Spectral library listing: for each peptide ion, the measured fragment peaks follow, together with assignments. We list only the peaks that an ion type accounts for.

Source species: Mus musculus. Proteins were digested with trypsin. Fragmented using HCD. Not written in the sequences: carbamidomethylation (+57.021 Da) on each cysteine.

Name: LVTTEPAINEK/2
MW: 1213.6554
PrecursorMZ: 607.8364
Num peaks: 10
129.10 14 y1-H2O
185.16 62 a2
213.16 16 b2
390.20 14 y3
525.26 11 int PAINE
671.37 100 y6
782.41 15 y7-H2O
800.42 15 y7
901.47 19 y8
1002.51 37 y9
ID confidence: 99%

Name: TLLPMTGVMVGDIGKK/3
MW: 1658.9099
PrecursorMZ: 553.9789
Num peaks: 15
129.10 17 y1-H2O
147.11 15 y1
187.14 100 a2
197.13 17 b2-H2O
215.14 50 b2
445.32 16 y4
538.30 41 b5-H2O
617.37 28 y6
666.86 22 y13++
667.35 24 y13++ iso1
716.43 20 y7
847.47 25 y8
1003.56 19 y10
1104.61 25 y11
1235.65 19 y12
ID confidence: 99%

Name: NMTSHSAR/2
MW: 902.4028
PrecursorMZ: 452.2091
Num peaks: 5
175.12 100 y1
218.10 48 a2
333.19 45 y3
557.28 78 y5
658.33 89 y6
ID confidence: 95%

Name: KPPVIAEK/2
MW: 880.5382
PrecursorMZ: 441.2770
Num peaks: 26
129.10 53 y1-H2O
130.09 13 y1-NH3
147.11 15 y1
169.13 13 int PV-CO
185.13 4 int IA
195.11 3 int PP
197.13 16 int PV
208.14 6 b2-H2O
226.16 11 b2
258.14 7 y2-H2O
294.18 19 int PPV
310.21 18 int PVI
328.70 15 y6++
347.19 23 y3
377.23 34 y7++
381.25 15 int PVIA
407.27 22 int PPVI
460.27 27 y4
478.30 18 int PPVIA
510.30 11 int PVIAE
559.35 12 y5
606.40 6 b6
607.35 21 int PPVIAE
656.40 100 y6
735.45 10 b7
753.45 81 y7
ID confidence: 99%

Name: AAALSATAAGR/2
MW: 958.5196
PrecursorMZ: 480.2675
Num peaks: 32
143.08 25 b2
157.13 9 int AL-CO
158.09 2 y1-NH3
159.08 2 int SA
175.12 5 y1
185.13 4 int AL
201.12 2 int LS
214.12 31 b3
215.12 2 y2-NH3
232.14 2 y2
254.15 2 int ALS-H2O
256.17 2 int AAL
272.16 2 int ALS
286.15 4 y3-NH3
299.21 3 a4
301.15 2 int TAAG
303.18 4 y3
308.16 2 y7-H2O++
327.20 1 b4
331.16 2 int SATA
357.19 1 y4-NH3
374.21 9 y4
414.23 1 b5
475.26 21 y5
528.29 2 y6-H2O
546.30 28 y6
615.32 8 y7-H2O
633.33 100 y7
746.42 28 y8
799.44 2 y9-H2O
817.45 21 y9
888.49 2 y10
ID confidence: 99%